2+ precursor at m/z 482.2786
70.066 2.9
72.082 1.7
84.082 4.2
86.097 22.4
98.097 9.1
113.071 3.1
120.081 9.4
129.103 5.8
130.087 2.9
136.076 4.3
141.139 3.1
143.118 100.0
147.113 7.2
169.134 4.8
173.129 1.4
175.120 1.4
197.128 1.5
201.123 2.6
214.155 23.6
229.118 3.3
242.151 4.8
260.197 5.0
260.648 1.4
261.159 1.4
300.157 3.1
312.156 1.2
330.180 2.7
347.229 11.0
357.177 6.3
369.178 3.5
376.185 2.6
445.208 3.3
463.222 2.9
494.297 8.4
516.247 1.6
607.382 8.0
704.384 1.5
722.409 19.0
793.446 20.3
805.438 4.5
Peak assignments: y1 +K 147.113, y2 +L 260.197, y3 +S 347.229, y4 +F 494.297, y5 +L 607.382, y6 +D 722.409, y7 +A 793.446, b2 +(+57.02)-LA 242.151, b3 +D 357.177, y1-H2O 129.103, y1-NH3 130.087, a1 143.118, a2 214.155, int SL-CO 173.129, int SL 201.123, int DL 229.118, int LF 261.159, int ADL 300.157, int DLF 376.185, int DLFS 463.222, imm K-NH3 84.082, imm L/I 86.097, imm F 120.081
Peptide matches: {"(+57.02)-LADLFSLK": "85%", "another sequence or form": "15%"}
Mods: carbamidomethylation on the N-terminus
Molecular formula: C45H74N10O13
Error: -1.1 ppm
Intensity explained: 84%
Cleavages seen: 7 of 7
Protein match: L-xylulose reductase (BJF96_g3324, A0A2J8C9H0)
Position in protein: 10-17
Protein's organism: Verticillium dahliae
Order not shown by the fragments: none

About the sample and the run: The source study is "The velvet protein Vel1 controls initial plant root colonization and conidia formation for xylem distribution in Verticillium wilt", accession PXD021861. Sample organism: Verticillium dahliae JR2. Experimental condition: strain: JR2; material: mycelium; medium: potato dextrose medium; time: 72 h growth; extract: GFP-Trap affinity pull-down. Protein cleavage by trypsin. Instrument = Q Exactive HF. Peaks come from MaxQuant's processed lists, in which most multiply charged fragments are given as 1+.